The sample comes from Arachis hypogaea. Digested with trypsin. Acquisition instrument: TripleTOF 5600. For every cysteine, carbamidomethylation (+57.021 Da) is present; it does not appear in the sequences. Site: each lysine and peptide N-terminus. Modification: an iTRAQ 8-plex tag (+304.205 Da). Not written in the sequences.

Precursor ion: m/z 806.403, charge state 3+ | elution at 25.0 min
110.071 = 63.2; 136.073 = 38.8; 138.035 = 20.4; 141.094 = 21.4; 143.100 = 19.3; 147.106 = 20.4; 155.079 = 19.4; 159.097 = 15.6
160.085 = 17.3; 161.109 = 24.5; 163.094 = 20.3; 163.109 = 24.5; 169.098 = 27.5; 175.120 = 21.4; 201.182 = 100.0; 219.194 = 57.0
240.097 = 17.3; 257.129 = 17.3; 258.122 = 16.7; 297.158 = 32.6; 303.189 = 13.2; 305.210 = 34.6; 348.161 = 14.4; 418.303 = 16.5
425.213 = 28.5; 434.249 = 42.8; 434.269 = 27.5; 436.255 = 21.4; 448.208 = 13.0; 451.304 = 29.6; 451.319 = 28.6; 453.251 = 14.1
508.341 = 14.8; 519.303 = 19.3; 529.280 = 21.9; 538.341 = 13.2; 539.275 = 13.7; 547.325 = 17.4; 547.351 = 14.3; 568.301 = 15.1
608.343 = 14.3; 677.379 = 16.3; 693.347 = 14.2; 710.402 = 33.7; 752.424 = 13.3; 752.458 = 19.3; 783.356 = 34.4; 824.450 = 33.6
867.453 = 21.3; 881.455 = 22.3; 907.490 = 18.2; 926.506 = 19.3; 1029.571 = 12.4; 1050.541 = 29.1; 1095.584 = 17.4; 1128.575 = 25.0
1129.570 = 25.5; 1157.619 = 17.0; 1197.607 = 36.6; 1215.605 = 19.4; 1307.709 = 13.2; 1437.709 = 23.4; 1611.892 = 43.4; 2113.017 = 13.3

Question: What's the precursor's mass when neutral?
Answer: 2416.187 Da, which is the difference m/z − 1.00728 multiplied by 3.

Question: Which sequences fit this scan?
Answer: ELYNTPYHDIDWDK - 0.99

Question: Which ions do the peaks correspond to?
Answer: imm. H at 110.071, imm. Y at 136.073, b1 at 434.249, y1 at 451.319, y6-H2O²⁺ at 539.275, b3 at 710.402, y3 at 752.424, b4 at 824.450, y4 at 867.453, b5-H2O at 907.490, y6 at 1095.584, y7-NH3 at 1215.605, b9 at 1437.709